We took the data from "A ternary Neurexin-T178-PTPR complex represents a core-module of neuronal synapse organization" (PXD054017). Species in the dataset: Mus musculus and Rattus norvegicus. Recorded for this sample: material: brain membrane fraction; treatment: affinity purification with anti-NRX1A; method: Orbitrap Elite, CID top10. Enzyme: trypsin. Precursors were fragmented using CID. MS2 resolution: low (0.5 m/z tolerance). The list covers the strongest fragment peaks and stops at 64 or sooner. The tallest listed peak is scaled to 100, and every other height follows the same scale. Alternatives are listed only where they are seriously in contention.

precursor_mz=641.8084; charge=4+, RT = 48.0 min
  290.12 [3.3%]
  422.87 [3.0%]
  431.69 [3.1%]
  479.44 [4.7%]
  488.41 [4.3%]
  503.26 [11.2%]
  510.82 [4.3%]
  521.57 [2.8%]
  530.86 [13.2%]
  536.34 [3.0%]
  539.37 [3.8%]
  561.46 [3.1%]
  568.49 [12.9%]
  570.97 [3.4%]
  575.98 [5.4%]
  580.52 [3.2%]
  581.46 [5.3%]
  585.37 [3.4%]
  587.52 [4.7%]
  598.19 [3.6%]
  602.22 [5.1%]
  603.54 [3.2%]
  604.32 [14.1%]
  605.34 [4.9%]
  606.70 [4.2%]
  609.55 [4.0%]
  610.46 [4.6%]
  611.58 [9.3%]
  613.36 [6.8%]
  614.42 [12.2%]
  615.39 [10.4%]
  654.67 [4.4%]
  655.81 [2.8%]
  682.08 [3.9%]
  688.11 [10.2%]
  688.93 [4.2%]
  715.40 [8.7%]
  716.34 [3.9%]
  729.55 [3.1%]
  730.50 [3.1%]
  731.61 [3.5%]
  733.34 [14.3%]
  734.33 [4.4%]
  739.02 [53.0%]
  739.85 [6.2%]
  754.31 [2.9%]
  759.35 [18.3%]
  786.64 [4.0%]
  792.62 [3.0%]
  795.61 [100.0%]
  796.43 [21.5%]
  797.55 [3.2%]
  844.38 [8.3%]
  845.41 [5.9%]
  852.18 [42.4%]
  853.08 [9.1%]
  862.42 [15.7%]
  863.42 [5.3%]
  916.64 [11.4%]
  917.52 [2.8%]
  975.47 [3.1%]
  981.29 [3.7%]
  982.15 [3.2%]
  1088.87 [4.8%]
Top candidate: RGIRN[Deamidated]SGYDTEPEIIEETNVDR
Reliability: 90%
Theoretical neutral mass: 2563.2150 Da; Error: -4.1 ppm; Intensity explained: 63%; Precursor neutral mass: 2563.204 Da; Stretches of unproven order: R1-E13, N19-V20, D21-R22
Peak labels: 290.12: y2, 503.26: y4, 530.86: b14^3+, 568.49: b15^3+, 604.32: y5, 605.34: y5 isotope, 611.58: b16^3+, 688.11: b18^3+, 715.40: y6-H2O, 733.34: y6, 734.33: y6 isotope, 739.02: b13^2+, 759.35: b20^3+, 795.61: b14^2+, 844.38: y7-H2O, 852.18: b15^2+, 862.42: y7, 863.42: y7 isotope, 916.64: b16^2+, 975.47: y8